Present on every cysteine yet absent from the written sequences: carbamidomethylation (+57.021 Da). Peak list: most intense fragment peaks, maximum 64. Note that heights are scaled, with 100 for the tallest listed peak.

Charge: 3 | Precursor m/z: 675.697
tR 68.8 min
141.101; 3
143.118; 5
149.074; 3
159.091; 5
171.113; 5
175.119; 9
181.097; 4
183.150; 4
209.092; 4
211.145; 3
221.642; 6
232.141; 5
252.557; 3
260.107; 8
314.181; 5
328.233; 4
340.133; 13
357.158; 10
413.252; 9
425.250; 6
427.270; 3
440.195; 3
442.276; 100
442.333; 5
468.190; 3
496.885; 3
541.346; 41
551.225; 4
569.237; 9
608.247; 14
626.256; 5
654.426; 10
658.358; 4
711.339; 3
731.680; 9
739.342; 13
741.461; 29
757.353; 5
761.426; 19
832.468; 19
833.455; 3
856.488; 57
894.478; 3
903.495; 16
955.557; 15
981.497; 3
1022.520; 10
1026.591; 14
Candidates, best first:
  EPMQTGIK[+114.0429]AVDSLVPIGR (confidence 80%)
  EPMQTGLK[+114.0429]AVDSLVPIGR (confidence 15%)
I/L variants: identical fragment masses.
Peaks accounted for (first sequence):
- 143.118: GI-CO internal
- 171.113: GI internal
- 175.119: y_1
- 183.150: PI-CO internal
- 209.092: b_2-H2O
- 211.145: PI internal
- 221.642: y_4++
- 232.141: y_2
- 260.107: MQ internal
- 314.181: K[+114.0429]A internal
- 340.133: b_3-H2O
- 357.158: PMQ internal
- 413.252: GIK[+114.0429] internal
- 425.250: y_4-NH3
- 442.276: y_4
- 468.190: b_4-H2O
- 541.346: y_5
- 569.237: b_5-H2O
- 626.256: b_6-H2O
- 654.426: y_6
- 739.342: b_7-H2O
- 741.461: y_7
- 757.353: b_7
- 856.488: y_8
- 955.557: y_9
- 1026.591: y_10

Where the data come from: Organism: Mus musculus. Conditions of this sample: material: macrophages; treatment: vehicle (PBS); extract: K-ε-GG ubiquitin remnant peptide enrichment. Proteolysis was carried out with trypsin. Instrument = Q Exactive; fragmentation = HCD.